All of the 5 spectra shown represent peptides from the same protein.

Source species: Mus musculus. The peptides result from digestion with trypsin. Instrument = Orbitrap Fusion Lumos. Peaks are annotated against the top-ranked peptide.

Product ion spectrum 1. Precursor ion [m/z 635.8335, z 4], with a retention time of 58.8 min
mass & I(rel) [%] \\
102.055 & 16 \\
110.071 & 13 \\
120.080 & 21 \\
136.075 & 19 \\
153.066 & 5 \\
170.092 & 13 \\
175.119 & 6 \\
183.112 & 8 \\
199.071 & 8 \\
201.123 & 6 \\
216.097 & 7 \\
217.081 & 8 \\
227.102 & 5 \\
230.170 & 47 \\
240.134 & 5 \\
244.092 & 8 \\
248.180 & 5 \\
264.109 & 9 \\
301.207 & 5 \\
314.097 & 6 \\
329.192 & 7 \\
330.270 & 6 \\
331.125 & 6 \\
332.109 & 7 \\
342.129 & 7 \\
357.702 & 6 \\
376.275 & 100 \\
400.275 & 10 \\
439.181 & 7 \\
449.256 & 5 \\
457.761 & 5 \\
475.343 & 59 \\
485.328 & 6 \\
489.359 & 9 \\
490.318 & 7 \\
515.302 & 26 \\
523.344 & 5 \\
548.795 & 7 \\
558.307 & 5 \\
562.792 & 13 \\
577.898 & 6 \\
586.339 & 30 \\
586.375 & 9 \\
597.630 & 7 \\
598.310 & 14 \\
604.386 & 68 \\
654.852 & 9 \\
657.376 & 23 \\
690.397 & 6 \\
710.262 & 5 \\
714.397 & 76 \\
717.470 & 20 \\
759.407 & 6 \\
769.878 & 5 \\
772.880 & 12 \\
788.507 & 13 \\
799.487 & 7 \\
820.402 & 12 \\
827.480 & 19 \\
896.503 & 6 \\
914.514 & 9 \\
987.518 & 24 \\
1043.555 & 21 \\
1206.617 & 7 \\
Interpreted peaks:
  376.275 y1 +K[TMT6plex]
  475.343 y2 +V
  604.386 y3 +E
  717.470 y4 +I
  788.507 y5 +A
  301.207 b1 +[TMT6plex]-A
  400.275 b2 +V
  515.302 b3 +N[Deamidated]
  586.339 b4 +A
  657.376 b5 +A
  714.397 b6 +G
  827.480 b7 +L
  914.514 b8 +S
  1043.555 b9 +E
  1206.617 b10 +Y
  586.375 y3-H2O
  896.503 b8-H2O
  799.487 a7
  183.112 LS-H2O internal
  199.071 SE-H2O internal
  201.123 LS internal
  216.097 SQ internal
  217.081 SE internal
  244.092 QD internal
  314.097 DSE-H2O internal
  331.125 SQD internal
  332.109 DSE internal
  102.055 immonium E
  136.075 immonium Y
  230.170 cleaved tag
Shortlist:
1) [TMT6plex]-AVN[Deamidated]AAGLSEYSQDSEAIEVK[TMT6plex]: 99%

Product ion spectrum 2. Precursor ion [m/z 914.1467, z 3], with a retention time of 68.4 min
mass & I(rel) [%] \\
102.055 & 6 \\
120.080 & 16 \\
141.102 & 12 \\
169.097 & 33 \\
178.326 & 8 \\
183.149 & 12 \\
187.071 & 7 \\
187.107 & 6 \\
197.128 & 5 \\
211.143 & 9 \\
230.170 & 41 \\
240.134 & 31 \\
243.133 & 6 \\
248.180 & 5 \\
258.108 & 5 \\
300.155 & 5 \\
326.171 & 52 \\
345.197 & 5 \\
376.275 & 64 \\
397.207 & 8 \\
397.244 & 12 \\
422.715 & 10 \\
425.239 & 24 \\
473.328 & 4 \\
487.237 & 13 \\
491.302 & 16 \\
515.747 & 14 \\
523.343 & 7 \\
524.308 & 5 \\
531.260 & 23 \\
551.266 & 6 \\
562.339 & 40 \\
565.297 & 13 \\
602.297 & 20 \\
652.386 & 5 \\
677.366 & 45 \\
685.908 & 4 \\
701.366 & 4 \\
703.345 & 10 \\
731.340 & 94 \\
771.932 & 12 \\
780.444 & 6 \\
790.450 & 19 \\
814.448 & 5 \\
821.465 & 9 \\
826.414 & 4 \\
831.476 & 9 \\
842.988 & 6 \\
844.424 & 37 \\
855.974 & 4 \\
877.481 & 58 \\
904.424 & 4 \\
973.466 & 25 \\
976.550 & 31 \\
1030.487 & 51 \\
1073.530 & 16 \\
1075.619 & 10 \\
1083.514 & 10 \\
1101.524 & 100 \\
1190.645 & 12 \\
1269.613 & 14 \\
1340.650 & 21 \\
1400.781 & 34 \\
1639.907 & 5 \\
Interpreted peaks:
  376.275 y1 +K[TMT6plex]
  491.302 y2 +N[Deamidated]
  562.339 y3 +A
  677.366 y4 +D
  790.450 y5 +L
  877.481 y6 +S
  976.550 y7 +V
  1075.619 y8 +V
  1190.645 y9 +D
  1400.781 y11 +PL
  771.932 y13 2+ +AA
  1639.907 y14 +P
  855.974 y15 2+ +A
  345.197 b1 +[TMT6plex]-D
  531.260 b3 +AD
  602.297 b4 +A
  731.340 b5 +E
  844.424 b6 +I
  973.466 b7 +E
  1030.487 b8 +G
  1101.524 b9 +A
  1269.613 b11 +PA
  1340.650 b12 +A
  826.414 b6-H2O
  1083.514 b9-H2O
  703.345 a5
  1073.530 a9
  141.102 AP-CO internal
  169.097 AP internal
  183.149 PL-CO internal
  187.071 AD internal
  187.107 VS internal
  211.143 PL internal
  240.134 APA internal
  243.133 EI internal
  258.108 ADA internal
  300.155 IEG internal
  326.171 PLD internal
  397.207 APLD internal
  425.239 PLDV internal
  524.308 PLDVV internal
  565.297 PAAPLD internal
  102.055 immonium E
  230.170 cleaved tag
Shortlist:
1) [TMT6plex]-DADAEIEGAPAAPLDVVSLDAN[Deamidated]K[TMT6plex]: 99%

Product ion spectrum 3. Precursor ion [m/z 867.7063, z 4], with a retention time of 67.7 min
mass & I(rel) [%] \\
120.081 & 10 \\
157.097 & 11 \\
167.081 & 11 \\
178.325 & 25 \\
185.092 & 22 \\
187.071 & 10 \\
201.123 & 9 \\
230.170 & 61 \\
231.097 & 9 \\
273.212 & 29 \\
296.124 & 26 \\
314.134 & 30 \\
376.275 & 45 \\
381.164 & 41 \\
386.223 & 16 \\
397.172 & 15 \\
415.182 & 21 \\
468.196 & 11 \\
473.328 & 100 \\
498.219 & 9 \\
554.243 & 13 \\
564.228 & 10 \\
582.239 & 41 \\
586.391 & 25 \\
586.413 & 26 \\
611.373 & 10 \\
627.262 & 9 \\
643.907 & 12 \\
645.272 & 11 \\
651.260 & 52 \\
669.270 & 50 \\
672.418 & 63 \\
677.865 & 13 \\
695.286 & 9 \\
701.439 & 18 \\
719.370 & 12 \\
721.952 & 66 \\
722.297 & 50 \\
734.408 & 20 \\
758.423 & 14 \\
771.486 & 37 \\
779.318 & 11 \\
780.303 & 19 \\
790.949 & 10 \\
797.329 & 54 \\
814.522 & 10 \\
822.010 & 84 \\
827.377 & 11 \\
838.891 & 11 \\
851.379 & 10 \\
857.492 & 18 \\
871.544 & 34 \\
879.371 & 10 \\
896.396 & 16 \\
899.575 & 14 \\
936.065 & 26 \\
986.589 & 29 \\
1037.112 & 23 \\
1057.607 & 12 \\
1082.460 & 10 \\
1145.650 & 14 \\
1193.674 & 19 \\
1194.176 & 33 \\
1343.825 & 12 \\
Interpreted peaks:
  376.275 y1 +K[TMT6plex]
  473.328 y2 +P
  586.413 y3 +I
  701.439 y4 +D
  814.522 y5 +L
  586.391 y6 2+ +K[TMT6plex]
  643.907 y7 2+ +D
  1343.825 y8 +G
  672.418 y8 2+
  721.952 y9 2+ +V
  771.486 y10 2+ +V
  822.010 y11 2+ +T
  871.544 y12 2+ +V
  936.065 y13 2+ +E
  986.589 y14 2+ +T
  1037.112 y15 2+ +T
  1193.674 y18 2+ +PSE
  381.164 b1 +[TMT6plex]-C[Trioxidation]
  468.196 b2 +S
  582.239 b3 +N
  669.270 b4 +S
  797.329 b6 +AG
  896.396 b7 +V
  1082.460 b9 +GE
  564.228 b3-H2O
  651.260 b4-H2O
  722.297 b5-H2O
  779.318 b6-H2O
  780.303 b6-NH3
  879.371 b7-NH3
  554.243 a3
  157.097 GV internal
  167.081 PS-H2O internal
  185.092 PS internal
  187.071 GE internal
  201.123 VT internal
  231.097 ET internal
  296.124 EPS-H2O internal
  314.134 EPS internal
  415.182 PSET internal
  645.272 PSETTE internal
  230.170 cleaved tag
  1194.176 y18 2+ isotope
Shortlist:
1) [TMT6plex]-C[Trioxidation]SNSAGVGEPSETTEVTVVGDK[TMT6plex]LDIPK[TMT6plex]: 90%

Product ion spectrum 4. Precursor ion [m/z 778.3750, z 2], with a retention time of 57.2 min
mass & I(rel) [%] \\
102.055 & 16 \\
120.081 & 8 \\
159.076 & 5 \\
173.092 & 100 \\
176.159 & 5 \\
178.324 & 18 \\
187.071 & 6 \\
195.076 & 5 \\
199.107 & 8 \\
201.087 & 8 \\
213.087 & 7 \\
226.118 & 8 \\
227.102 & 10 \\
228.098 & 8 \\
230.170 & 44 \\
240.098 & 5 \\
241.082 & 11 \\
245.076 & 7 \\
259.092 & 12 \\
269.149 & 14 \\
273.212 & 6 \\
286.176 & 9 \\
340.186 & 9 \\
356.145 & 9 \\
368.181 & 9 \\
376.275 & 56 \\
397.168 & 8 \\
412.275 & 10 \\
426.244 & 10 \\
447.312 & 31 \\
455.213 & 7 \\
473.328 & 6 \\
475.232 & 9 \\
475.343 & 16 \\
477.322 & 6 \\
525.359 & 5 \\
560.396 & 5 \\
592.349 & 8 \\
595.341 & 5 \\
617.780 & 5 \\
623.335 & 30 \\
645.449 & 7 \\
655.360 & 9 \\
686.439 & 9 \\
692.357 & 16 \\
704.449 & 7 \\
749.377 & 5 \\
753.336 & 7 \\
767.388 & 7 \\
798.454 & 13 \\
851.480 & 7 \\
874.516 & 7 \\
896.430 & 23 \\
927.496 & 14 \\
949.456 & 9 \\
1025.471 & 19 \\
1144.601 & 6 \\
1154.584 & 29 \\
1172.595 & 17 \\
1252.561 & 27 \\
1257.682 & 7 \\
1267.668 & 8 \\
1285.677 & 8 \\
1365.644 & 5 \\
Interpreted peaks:
  173.092 y2 +PG
  286.176 y3 +L
  397.168 b1 +[TMT6plex]-S[Phospho]
  623.335 b3 +LL
  767.388 b5 +SG
  896.430 b6 +E
  1025.471 b7 +E
  412.275 b2-H3PO4
  525.359 b3-H3PO4
  692.357 b4-H2O
  749.377 b5-H2O
  798.454 b6-H3PO4
  927.496 b7-H3PO4
  1172.595 b10-H3PO4
  1252.561 b10-H2O
  1285.677 b11-H3PO4
  1365.644 b11-H2O
  595.341 a3
  102.055 immonium E
  230.170 cleaved tag
Shortlist:
1) [TMT6plex]-S[Phospho]LLSGEETGSLPG: 99%

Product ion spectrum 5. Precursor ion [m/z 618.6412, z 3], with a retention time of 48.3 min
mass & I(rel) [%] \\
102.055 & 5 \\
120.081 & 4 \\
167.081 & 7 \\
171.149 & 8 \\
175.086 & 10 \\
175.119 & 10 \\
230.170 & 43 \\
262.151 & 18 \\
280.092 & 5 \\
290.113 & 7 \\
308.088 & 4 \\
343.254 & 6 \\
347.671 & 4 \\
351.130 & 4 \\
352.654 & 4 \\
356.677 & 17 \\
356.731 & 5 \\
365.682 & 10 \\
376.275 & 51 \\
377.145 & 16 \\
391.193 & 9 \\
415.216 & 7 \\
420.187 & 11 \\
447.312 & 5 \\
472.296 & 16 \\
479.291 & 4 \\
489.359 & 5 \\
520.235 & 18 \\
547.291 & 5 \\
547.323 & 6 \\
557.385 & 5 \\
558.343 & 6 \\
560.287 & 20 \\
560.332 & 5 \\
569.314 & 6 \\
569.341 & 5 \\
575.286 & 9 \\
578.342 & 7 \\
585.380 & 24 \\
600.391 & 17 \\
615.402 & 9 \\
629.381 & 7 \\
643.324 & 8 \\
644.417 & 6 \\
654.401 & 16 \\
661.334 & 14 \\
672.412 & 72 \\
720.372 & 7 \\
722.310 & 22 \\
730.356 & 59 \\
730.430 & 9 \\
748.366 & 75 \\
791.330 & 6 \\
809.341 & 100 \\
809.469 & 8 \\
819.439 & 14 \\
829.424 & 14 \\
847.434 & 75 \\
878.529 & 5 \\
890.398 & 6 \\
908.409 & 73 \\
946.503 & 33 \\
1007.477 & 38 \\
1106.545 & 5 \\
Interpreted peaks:
  175.119 y1 +R
  262.151 y2 +S
  391.193 y3 +E
  520.235 y4 +E
  722.310 y5 +W[Oxidation]
  809.341 y6 +S
  908.409 y7 +V
  1007.477 y8 +V
  1106.545 y9 +V
  560.287 b3 +[TMT6plex]-NTD
  661.334 b4 +T
  748.366 b5 +S
  847.434 b6 +V
  946.503 b7 +V
  352.654 y5-H2O 2+
  791.330 y6-H2O
  890.398 y7-H2O
  643.324 b4-H2O
  730.356 b5-H2O
  829.424 b6-H2O
  720.372 a5
  819.439 a6
  290.113 SW[Oxidation] internal
  102.055 immonium E
  230.170 cleaved tag
Shortlist:
1) [TMT6plex]-NTDTSVVVSW[Oxidation]EESR: 90%

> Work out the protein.
Myomesin-1 (Myom1, Q62234).